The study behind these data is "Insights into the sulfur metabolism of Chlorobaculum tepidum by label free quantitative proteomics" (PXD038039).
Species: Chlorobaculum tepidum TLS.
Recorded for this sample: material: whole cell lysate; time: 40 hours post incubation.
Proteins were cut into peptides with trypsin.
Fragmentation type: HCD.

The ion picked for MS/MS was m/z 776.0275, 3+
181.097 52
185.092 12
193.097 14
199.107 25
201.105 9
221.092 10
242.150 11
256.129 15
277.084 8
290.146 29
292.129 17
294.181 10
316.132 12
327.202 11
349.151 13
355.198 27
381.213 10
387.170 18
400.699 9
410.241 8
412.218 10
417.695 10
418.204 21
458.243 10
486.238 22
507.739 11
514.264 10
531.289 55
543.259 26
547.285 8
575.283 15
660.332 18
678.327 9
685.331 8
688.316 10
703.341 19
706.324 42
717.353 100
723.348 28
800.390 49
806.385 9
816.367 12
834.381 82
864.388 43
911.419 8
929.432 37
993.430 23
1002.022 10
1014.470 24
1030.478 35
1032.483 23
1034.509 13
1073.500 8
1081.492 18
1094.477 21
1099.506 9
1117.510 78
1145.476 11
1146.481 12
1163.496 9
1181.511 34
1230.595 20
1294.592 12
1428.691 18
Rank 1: MPSAVGYQPTLSTEM(+15.99)GELQDR
Confidence in the match: secure
Chemical formula: C97H156N26O36S2
Theoretical neutral mass: 2325.0617 Da
Error: -0.4 ppm
Backbone bonds with an ion: 16 of 20
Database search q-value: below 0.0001
Taxon: Chlorobaculum tepidum
Neutral mass: 2325.061 Da
Order not fixed by the main ion series: M1-S3, P9-T10, D20-R21
Peak assignments:
717.353  y6
834.381  b8
1117.510  y10-64
531.289  y4
181.097  int. PT-18
800.390  y7-64
864.388  y7
706.324  b7
929.432  y8-64
1030.478  y9-64
1181.511  y10
290.146  y2
355.198  int. PSAV
543.259  b6
199.107  int. PT
1014.470  b10-18
993.430  y8
1032.483  b10
486.238  b5
1094.477  y9
418.204  y3
1230.595  y11-64
660.332  y5
387.170  b4
1428.691  y13-64
292.129  int. YQ
256.129  int. PSA
575.283  int. PSAVGY
193.097  int. GY-28
349.151  int. GYQ
1294.592  y11
185.092  int. PS
316.132  b3
816.367  b8-18
242.150  int. LQ
458.243  a5
221.092  int. GY
514.264  y4-17
412.218  int. PSAVG
688.316  b7-18
678.327  a7
1163.496  y10-18
806.385  a8
201.105  a2
277.084  int. EM(+15.99)